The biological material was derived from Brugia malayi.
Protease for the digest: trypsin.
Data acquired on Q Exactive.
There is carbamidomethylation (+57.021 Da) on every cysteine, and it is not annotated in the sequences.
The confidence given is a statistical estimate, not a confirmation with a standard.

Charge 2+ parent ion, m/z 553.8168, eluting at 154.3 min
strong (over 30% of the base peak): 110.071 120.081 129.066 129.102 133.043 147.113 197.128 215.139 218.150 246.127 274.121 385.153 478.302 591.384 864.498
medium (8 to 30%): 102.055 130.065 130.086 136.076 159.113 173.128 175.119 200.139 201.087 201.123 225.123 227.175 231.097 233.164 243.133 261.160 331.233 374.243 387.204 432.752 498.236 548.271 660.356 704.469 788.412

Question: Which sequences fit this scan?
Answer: EICIIFLAK
Est. probability: 0.99

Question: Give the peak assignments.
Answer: {"147.113": "y1", "218.150": "y2", "331.233": "y3", "478.302": "y4", "591.384": "y5", "704.469": "y6", "864.498": "y7", "432.752": "y7²⁺", "243.133": "b2", "129.102": "y1-H2O", "130.086": "y1-NH3", "200.139": "y2-H2O", "201.123": "y2-NH3", "225.123": "b2-H2O", "385.153": "b3-H2O", "498.236": "b4-H2O", "102.055": "a1", "215.139": "a2", "227.175": "int II", "233.164": "int IF-CO", "246.127": "int IC-CO", "261.160": "int IF", "274.121": "int IC", "374.243": "int IIF", "387.204": "int ICI", "120.081": "F immonium", "133.043": "C(cam) immonium"}

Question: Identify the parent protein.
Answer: BMA-HEH-1 (Bm1_35600, A0A8L7SKE0), residues 155 to 163 (shared; other genes: 1).

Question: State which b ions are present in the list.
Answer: b2.

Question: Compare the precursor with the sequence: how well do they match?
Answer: Theory gives m/z 553.8176; the error is then -1.4 ppm.

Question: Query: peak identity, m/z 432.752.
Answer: Peak at m/z 432.752, assigned y7²⁺: the last 7 residues (CIIFLAK), charge 2+.